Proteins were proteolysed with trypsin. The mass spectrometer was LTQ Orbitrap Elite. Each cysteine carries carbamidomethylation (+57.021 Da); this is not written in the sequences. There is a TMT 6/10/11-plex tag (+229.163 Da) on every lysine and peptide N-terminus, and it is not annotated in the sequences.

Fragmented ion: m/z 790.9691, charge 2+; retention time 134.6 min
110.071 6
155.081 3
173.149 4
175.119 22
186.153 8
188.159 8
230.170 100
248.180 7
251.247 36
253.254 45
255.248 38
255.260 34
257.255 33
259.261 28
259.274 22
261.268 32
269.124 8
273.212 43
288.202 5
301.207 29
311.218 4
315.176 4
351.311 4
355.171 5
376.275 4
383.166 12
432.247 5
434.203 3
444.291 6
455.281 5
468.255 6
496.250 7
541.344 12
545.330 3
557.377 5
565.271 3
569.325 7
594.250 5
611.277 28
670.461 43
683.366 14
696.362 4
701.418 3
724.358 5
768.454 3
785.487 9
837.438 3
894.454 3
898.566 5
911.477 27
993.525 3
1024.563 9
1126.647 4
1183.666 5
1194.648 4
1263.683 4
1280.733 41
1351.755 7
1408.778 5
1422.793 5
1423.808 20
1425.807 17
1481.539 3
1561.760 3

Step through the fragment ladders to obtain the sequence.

Converting the precursor at m/z 790.9691 (2+) to neutral mass gives 1579.924 Da.

y series, C-terminal residue first, counted from water plus a proton (19.018):
y1 175.119: +156.101 = R
y2 288.202: +113.083 = L/I
y 444.291: +156.089 = a gap that fits R, or G + V (order open)
y 557.377: +113.086 = L/I
y 670.461: +113.084 = L/I
y 785.487: +115.026 = D
y 898.566: +113.079 = L/I
y 1126.647: +228.081 = a gap that fits M + P, or N + N (order open)
y 1280.733: +154.086 = a gap that fits G + P (order open)
The gap from the last y ion to the whole peptide (MH+) is 300.20, which corresponds to A with the terminal +229.16

b series, reading in from the N-terminus, initial value a proton (1.007):
b1 301.207: +300.200 = A with the terminal +229.16
b3 455.281: +154.074 = a gap that fits G + P (order open)
b4 569.325: +114.044 = N
b5 683.366: +114.041 = N
b7 911.477: +228.111 = a gap that fits D + L/I, or E + V, or M + P (order open)
b8 1024.563: +113.086 = L/I

Partial sequence: A{154.074}NNLDLL{156.089}LR. Leu and Ile weigh the same, so both are written L.

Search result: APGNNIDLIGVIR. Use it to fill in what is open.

The gap of 154.074 is PG, calculated 154.074.
The gap of 156.089 is GV, calculated 156.090.
Peptide mass: 1579.925 Da (calculated).

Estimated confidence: 0.99
Fragment matches:
  175.119 y1+
  230.170 whole tag
  269.124 int. PGN
  273.212 a1+
  288.202 y2+
  301.207 b1+
  383.166 int. PGNN
  444.291 y4+
  455.281 b3+
  496.250 int. PGNNI
  557.377 y5+
  569.325 b4+
  611.277 int. PGNNID
  670.461 y6+
  683.366 b5+
  768.454 y7-NH3+
  785.487 y7+
  894.454 b7-NH3+
  898.566 y8+
  911.477 b7+
  1024.563 b8+
  1126.647 y10+
  1280.733 y12+